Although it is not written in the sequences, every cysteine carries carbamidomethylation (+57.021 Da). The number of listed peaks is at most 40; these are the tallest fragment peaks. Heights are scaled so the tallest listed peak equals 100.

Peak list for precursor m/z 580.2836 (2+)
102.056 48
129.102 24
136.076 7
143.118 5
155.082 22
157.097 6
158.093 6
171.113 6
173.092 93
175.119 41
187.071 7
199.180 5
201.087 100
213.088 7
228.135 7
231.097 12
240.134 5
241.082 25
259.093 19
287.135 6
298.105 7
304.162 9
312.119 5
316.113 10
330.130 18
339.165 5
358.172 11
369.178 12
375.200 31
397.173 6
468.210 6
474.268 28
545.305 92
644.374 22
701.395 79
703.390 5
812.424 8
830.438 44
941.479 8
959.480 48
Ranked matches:
  AEEEGVAVAER, 99%
Molecular formula: C47H78N14O20
Calculated monoisotopic mass: 1158.5517 Da
Error: +0.8 ppm
Cleavages seen: 9 of 10
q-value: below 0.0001
Protein match: Dihydrolipoyl dehydrogenase (lpdA_2, A0ABR4RDU7)
Residues: 333-343
Identified fragments:
102.056  imm. E
129.102  int GV-CO
143.118  int VA-CO
157.097  int GV
158.093  y(1)-NH3
171.113  int VA
173.092  a(2)
175.119  y(1)
187.071  int EG
201.087  b(2)
228.135  int GVA
231.097  int EE-CO
241.082  int EE-H2O
259.093  int EE
287.135  y(2)-NH3
298.105  int EEG-H2O
304.162  y(2)
312.119  b(3)-H2O
316.113  int EEG
330.130  b(3)
358.172  y(3)-NH3
375.200  y(3)
474.268  y(4)
545.305  y(5)
644.374  y(6)
701.395  y(7)
812.424  y(8)-H2O
830.438  y(8)
959.480  y(9)

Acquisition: The sample was sourced from Bordetella bronchiseptica. Sample conditions: material: cells; medium: Stainer-Scholte medium. The sample was digested using trypsin. Instrument of acquisition: Q Exactive.